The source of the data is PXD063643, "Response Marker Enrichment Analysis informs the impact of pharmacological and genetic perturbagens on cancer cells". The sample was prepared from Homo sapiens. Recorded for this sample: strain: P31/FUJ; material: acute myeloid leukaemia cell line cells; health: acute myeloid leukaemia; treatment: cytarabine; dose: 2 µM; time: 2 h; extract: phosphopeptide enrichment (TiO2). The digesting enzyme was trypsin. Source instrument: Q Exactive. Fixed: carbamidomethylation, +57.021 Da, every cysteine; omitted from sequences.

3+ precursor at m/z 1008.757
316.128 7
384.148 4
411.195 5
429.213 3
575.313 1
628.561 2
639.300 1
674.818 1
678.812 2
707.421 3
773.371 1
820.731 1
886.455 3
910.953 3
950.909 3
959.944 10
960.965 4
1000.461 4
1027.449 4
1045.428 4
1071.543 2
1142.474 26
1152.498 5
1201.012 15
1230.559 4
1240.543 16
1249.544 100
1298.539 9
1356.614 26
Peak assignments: -
Proposed sequence: unknown